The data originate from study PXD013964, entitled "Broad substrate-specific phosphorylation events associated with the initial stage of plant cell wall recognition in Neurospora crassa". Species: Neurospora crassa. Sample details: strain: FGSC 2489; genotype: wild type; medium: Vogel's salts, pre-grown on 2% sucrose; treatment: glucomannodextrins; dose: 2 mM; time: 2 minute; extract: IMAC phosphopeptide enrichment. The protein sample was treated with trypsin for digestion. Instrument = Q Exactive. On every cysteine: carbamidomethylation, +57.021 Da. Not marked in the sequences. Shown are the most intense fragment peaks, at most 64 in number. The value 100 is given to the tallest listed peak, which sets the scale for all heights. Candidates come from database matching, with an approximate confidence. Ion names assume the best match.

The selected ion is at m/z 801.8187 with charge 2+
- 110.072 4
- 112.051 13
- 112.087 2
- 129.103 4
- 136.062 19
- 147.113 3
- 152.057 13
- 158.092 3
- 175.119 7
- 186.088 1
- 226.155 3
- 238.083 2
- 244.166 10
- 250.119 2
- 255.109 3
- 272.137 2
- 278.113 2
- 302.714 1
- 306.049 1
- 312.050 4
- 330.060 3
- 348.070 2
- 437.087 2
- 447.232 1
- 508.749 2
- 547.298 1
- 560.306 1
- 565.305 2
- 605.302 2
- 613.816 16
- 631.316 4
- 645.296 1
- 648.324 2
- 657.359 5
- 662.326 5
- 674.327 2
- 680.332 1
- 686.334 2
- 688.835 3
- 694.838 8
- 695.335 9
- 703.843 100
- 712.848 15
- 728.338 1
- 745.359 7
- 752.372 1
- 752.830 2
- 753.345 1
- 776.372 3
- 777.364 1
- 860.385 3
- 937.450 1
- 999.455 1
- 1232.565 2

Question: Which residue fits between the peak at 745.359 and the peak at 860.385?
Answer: That is a gap of 115.026, so it matches aspartate (D) (residue mass 115.027).

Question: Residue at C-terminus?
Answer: R (arginine).

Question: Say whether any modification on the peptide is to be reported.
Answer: Yes, this peptide carries acetylation on the N-terminus, phosphorylation on S1 and phosphorylation on S2.

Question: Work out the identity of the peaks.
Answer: 175.119 y1; 447.232 y4; 631.316 y6; 745.359 y7; 860.385 y8; 508.749 y9++; 613.816 y11++; 158.092 y1-NH3; 272.137 y2-NH3; 728.338 y7-NH3; 999.455 y9-NH3; 605.302 y11-NH3++; 648.324 y12-H3PO4++; 752.830 parent-H3PO4++; 112.087 imm(R-NH3)

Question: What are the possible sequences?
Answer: (+42.01)-S(+79.97)S(+79.97)PLRDNPSSANR (almost certain, 99%)